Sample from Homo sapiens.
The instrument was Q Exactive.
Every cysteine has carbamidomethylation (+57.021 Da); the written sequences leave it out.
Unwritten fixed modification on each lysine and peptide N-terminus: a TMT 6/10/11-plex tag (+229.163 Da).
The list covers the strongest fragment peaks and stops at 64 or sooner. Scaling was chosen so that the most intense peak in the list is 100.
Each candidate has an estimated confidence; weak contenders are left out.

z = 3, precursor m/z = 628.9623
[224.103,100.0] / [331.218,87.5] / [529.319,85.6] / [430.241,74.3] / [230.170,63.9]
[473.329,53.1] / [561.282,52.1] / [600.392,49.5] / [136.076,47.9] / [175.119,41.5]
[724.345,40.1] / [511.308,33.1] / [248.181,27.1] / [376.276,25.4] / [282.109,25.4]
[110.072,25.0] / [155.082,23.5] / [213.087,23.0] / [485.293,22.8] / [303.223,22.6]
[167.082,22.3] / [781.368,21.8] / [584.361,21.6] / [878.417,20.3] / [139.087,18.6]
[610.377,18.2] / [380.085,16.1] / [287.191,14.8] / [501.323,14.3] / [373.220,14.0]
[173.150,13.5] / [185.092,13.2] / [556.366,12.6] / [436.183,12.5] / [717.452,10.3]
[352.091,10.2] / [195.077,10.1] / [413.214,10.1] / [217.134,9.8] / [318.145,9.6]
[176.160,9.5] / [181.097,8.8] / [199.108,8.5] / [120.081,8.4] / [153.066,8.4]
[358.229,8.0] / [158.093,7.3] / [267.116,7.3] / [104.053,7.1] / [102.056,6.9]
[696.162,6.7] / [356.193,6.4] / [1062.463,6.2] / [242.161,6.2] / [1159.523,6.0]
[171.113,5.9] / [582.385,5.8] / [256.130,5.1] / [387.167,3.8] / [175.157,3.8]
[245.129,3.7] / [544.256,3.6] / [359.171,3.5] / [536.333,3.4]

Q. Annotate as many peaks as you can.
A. {"y1 +R": 175.12, "y3 +PT": 373.22, "y4 +G": 430.24, "y5 +M": 561.28, "y6 +Y": 724.35, "y7 +G": 781.37, "y8 +P": 878.42, "b1 +T": 331.22, "b3 +PT": 529.32, "y1-17": 158.09, "y3-17": 356.19, "y4-17": 413.21, "y5-17": 544.26, "y10-98": 1062.46, "y11-98": 1159.52, "b3-18": 511.31, "b4-18": 610.38, "a1": 303.22, "a3": 501.32, "internal-PG": 155.08, "internal-PT-28": 171.11, "internal-PT-18": 181.10, "internal-PD-28": 185.09, "internal-PT": 199.11, "internal-PD": 213.09, "internal-GPT": 256.13, "internal-PGY": 318.15, "internal-PDS(+79.97)": 380.09, "internal-MGPT": 387.17, "immonium M": 104.05, "immonium Y": 136.08, "tag ion": 230.17}

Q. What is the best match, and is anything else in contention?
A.
1. TPTVPDS(+79.97)PGYMGPTR (very high, 98%)